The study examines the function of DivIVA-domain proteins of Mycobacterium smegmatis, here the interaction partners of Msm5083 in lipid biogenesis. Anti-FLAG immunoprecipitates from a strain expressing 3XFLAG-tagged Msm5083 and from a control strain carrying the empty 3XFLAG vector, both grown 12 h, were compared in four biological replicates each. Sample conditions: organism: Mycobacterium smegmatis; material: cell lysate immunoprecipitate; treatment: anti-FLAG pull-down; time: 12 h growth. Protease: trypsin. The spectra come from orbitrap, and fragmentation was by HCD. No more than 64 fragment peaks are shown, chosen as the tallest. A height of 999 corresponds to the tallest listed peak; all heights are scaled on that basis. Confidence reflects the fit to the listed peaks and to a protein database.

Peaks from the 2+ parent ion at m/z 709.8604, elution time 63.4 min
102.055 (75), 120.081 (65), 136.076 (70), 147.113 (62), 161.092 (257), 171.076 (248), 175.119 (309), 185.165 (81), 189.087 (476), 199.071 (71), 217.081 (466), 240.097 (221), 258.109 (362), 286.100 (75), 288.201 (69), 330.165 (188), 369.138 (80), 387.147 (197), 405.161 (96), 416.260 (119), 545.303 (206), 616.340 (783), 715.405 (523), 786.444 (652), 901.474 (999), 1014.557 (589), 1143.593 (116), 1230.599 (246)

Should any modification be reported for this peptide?
None to report.

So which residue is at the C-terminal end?
Arginine, symbol R.

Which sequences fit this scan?
TSSELDAVAEQIR (0.99)

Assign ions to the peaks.
imm(E): 102.055
a2: 161.092
b2-H2O: 171.076
y1: 175.119
b2: 189.087
SE-H2O internal: 199.071
SE internal: 217.081
b3-H2O: 258.109
y2: 288.201
SEL internal: 330.165
b4-H2O: 387.147
b4: 405.161
y3: 416.260
y4: 545.303
y5: 616.340
y6: 715.405
y7: 786.444
y8: 901.474
y9: 1014.557
y10: 1143.593

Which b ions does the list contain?
b2 and b4.